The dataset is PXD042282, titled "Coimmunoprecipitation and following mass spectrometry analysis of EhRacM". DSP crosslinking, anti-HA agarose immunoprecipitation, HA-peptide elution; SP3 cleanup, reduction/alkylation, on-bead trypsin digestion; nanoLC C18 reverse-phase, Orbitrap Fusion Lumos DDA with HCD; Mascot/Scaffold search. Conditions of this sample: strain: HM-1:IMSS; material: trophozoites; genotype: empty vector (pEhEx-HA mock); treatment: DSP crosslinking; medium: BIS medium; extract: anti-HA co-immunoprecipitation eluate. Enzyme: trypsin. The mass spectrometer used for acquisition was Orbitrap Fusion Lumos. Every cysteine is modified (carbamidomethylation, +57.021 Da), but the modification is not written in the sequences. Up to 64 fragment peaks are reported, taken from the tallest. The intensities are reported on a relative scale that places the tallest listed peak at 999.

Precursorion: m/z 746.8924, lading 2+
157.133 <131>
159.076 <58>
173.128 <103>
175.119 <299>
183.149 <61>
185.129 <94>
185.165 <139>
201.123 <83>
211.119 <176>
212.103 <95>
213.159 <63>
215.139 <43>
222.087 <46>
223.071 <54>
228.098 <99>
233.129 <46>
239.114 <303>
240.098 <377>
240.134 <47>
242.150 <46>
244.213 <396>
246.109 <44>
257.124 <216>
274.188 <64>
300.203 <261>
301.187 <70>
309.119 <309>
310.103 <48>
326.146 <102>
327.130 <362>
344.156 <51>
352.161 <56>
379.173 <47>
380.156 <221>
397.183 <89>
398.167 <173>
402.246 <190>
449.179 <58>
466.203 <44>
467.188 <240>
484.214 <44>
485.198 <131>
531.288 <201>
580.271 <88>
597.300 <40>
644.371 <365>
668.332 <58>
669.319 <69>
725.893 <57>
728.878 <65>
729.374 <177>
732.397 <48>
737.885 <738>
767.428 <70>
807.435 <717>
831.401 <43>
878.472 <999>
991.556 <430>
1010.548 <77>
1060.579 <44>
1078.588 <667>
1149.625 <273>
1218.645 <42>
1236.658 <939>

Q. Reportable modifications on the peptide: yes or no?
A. Nope.

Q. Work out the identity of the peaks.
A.
175.119	y1
274.188	y2
402.246	y3
531.288	y4
644.371	y5
807.435	y6
878.472	y7
991.556	y8
1078.588	y9
1149.625	y10
1236.658	y11
257.124	b2
344.156	b3
1060.579	y9-H2O
1218.645	y11-H2O
239.114	b2-H2O
240.098	b2-NH3
326.146	b3-H2O
327.130	b3-NH3
397.183	b4-H2O
398.167	b4-NH3
484.214	b5-H2O
485.198	b5-NH3
597.300	b6-H2O
668.332	b7-H2O
669.319	b7-NH3
831.401	b8-H2O
737.885	precursor-H2O^2+
157.133	internal LA-CO
159.076	internal SA
173.128	internal SL-CO
185.129	internal LA
201.123	internal SL
228.098	internal SAS-H2O
246.109	internal SAS

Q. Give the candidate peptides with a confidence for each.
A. QQSASLAYLEQVR
Assignment confidence: very strong

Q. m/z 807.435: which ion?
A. The peak at m/z 807.435 is assigned to y6, which represents the last 6 residues (YLEQVR), charge 1+.

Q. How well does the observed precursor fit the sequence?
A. Calculated m/z 746.8914 implies an error of +1.4 ppm.